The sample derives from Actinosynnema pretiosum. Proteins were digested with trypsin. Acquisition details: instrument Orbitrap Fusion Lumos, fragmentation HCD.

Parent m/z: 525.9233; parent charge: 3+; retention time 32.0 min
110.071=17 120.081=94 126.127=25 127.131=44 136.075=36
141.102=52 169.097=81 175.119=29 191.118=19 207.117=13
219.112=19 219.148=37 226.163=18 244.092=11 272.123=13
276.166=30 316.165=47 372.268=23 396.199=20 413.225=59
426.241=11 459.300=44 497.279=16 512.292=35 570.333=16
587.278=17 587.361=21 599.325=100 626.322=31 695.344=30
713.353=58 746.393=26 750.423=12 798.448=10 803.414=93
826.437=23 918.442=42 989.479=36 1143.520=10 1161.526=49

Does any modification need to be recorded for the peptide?
No, none.

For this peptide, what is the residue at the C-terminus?
The residue is arginine (R).

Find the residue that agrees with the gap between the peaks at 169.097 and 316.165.
Gap of 147.068 observed, consistent with residue mass 147.068 for phenylalanine (F).

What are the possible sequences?
PAFVGDADGFSVHTR [very high]

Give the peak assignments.
y(5)	599.33
imm(F)	120.08
y(7)	803.41
b(2)	169.10
y(3)	413.23
a(2)	141.10
y(11)	1161.53
b(3)	316.17
y(8)	918.44
y(9)	989.48
y(4)	512.29
y(2)	276.17
y(1)	175.12
y(6)	746.39
y(3)-NH3	396.20
internal AF-CO	191.12
internal AF	219.11
b(6)	587.28
imm(H)	110.07
internal VGD	272.12
y(3)++	207.12
internal GDA	244.09
y(11)-H2O	1143.52